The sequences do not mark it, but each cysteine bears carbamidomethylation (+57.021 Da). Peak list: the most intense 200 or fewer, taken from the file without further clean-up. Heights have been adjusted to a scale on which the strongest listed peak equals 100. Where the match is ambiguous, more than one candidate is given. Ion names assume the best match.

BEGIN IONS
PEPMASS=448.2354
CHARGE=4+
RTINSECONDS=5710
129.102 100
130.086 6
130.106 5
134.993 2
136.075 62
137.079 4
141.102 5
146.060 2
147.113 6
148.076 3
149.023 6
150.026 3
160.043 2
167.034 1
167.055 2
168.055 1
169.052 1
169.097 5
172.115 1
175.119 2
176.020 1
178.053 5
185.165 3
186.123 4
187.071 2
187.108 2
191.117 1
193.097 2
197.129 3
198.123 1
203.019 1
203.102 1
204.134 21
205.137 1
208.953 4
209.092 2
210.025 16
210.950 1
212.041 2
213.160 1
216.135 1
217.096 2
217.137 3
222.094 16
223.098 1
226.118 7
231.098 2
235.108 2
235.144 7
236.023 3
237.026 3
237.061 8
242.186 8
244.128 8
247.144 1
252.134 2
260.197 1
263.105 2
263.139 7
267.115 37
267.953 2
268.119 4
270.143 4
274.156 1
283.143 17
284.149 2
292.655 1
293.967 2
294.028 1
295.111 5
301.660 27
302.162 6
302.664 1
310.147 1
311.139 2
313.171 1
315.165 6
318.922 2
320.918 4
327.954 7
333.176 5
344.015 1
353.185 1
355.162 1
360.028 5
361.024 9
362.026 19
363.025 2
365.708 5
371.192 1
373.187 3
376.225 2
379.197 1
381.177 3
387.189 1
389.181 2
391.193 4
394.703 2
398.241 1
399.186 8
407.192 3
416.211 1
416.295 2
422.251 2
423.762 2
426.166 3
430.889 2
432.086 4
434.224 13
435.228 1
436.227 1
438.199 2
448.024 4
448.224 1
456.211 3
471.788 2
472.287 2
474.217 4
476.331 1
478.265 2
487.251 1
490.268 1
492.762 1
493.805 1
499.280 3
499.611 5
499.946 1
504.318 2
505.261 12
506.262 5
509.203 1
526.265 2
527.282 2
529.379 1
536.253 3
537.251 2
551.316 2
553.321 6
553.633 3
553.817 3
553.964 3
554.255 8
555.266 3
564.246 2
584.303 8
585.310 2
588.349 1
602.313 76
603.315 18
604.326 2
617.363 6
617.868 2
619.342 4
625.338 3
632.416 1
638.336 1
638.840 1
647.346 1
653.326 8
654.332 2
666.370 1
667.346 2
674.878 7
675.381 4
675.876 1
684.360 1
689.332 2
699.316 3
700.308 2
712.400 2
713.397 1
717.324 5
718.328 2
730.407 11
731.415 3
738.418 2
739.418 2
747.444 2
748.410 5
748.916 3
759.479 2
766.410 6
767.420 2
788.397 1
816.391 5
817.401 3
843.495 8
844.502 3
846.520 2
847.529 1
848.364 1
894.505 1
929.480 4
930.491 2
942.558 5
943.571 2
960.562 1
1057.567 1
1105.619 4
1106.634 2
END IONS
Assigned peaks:
- y1+, 147.113
- y2+, 204.134
- y3+, 333.176
- y4+, 434.224
- y5+, 505.261
- y6+, 602.313
- y6++, 301.660
- y7+, 730.407
- y7++, 365.708
- y8+, 843.495
- y8++, 422.251
- y9+, 942.558
- y9++, 471.788
- y10+, 1105.619
- y11++, 617.363
- y12++, 674.878
- y13++, 748.410
- y13+++, 499.280
- y14+++, 553.633
- b2+, 295.111
- b6+, 848.364
- b7++, 474.217
- y1-H2O+, 129.102
- y1-NH3+, 130.086
- y2-H2O+, 186.123
- y2-NH3+, 187.108
- y3-H2O+, 315.165
- y4-H2O+, 416.211
- y5-H2O+, 487.251
- y5-H2O++, 244.128
- y6-H2O+, 584.303
- y6-H2O++, 292.655
- y7-H2O+, 712.400
- y12-NH3++, 666.370
- a2+, 267.115
- int PA-CO, 141.102
- int PA, 169.097
- int VL-CO, 185.165
- int EG, 187.071
- int TE-CO, 203.102
- int VL, 213.160
- int TE, 231.098
- int FD-CO, 235.108
- int YV-CO, 235.144
- int LK, 242.186
- int PAT-H2O, 252.134
- int FD, 263.105
- int YV, 263.139
- int PAT, 270.143
- int YF-CO, 283.143
- int YF, 311.139
- int YVL, 376.225
- int KPAT, 398.241
- int PATE, 399.186
- int DKY, 407.192
- int YFD, 426.166
- int PATEG, 456.211
- int KYVL, 504.318
- int DKYV, 506.262
- imm Y, 136.075
- y1-H2O+ isotope, 130.106
- imm Y isotope, 137.079
- y2+ isotope, 205.137
- a2+ isotope, 268.119
- int YF-CO isotope, 284.149
- y6++ isotope, 302.162
- y6++ 2nd isotope, 302.664
- y4+ isotope, 435.228
- y9++ isotope, 472.287
- y13+++ isotope, 499.611
- y13+++ 2nd isotope, 499.946
- y14+++ isotope, 553.964
- y6-H2O+ isotope, 585.310
- y6+ isotope, 603.315
- y11++ isotope, 617.868
- y12++ isotope, 675.381
- y12++ 2nd isotope, 675.876
- y7-H2O+ isotope, 713.397
- y7+ isotope, 731.415
- y13++ isotope, 748.916
- y8+ isotope, 844.502
Hits:
1. MYFDKYVLKPATEGK 99%
Modified residues: none
Elemental formula: C84H128N18O23S
Share of listed intensity explained: 66%
Neutral mass: 1788.912 Da
Residues whose order the peaks leave open: none

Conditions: The study covers Homo sapiens and Mus musculus. Digestion of the proteins employed trypsin. The mass spectrometer was Q Exactive.